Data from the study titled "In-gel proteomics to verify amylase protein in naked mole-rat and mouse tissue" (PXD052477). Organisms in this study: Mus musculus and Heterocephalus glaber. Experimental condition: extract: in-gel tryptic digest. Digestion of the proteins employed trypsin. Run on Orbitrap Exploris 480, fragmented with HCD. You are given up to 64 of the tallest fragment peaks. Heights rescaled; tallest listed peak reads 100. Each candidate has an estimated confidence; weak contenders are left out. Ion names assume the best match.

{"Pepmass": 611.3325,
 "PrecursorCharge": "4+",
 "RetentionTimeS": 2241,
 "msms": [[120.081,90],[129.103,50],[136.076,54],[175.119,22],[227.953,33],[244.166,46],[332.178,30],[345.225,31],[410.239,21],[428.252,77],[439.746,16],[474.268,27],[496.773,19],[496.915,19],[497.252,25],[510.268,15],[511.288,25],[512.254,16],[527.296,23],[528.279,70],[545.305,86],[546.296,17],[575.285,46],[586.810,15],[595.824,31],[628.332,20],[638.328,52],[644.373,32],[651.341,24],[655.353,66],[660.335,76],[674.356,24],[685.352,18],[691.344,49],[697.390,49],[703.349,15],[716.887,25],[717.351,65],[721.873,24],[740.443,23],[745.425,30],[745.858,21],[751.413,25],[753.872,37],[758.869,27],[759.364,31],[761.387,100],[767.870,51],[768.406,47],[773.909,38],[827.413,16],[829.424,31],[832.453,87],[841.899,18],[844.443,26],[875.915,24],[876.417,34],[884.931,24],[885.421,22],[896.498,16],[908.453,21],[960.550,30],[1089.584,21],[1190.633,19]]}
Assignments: y1 +R = 175.119; y3 +AV = 345.225; y4 +E = 474.268; y5 +A = 545.305; y6 +V = 644.373; y7 +T = 745.425; y8 +S = 832.453; y9 +K = 960.550; y10 +E = 1089.584; y11 +T = 1190.633; y11^2 = 595.824; y13^2 +LE = 716.887; y14^2 +N = 773.909; b4 = 527.296; b5 +Q = 655.353; b7 +IQ = 896.498; y5-NH3 = 528.279; y12-H2O^2 = 651.341; y15-NH3^2 = 829.424; b4-NH3 = 510.268; b5-NH3 = 638.328; b6-NH3 = 751.413; b7-H2O^2 = 439.746; b8-H2O^2 = 496.773
Peptide call: QLREQIQNLETEKSTVAEAVR
Confidence in the match: secure
Formula: C102H176N32O37
Matched intensity: 37%
Bonds covered: 14 of 20
Measured neutral mass: 2441.301 Da
Residues the ladder does not order: Q1-E4, I6-Q7, L9-E10, A19-V20